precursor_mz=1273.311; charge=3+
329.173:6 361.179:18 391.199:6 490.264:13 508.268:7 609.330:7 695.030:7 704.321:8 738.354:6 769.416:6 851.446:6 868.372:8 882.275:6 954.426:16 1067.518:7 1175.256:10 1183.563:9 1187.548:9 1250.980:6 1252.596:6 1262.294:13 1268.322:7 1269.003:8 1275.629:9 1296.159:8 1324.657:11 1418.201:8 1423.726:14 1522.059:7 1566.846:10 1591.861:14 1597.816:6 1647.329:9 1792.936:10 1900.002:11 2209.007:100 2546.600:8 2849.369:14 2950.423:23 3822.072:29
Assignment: QPVTVTELVDSGILRPSTVNELESGQISYDEVGER at M+1 [speculative, 35%]
Measured neutral mass: 3816.911 Da (M+1 peak)
Assigned peaks:
361.179  y3
508.268  b5-NH3
609.330  b6-NH3
704.321  y6
738.354  b7-NH3
851.446  b8-NH3
954.426  y8
1067.518  y9
1252.596  y11
1296.159  y23++
1324.657  y24++
1423.726  b27-NH3++
1591.861  b15-NH3
2209.007  y20

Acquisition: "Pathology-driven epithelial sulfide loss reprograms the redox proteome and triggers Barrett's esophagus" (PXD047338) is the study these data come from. Sample origin: Homo sapiens. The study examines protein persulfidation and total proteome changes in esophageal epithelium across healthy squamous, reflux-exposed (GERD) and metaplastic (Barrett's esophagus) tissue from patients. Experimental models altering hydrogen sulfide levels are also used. Experimental condition: material: esophageal biopsy. Enzyme used for proteolysis: trypsin. Measurements were performed with timsTOF Pro 2 as the instrument.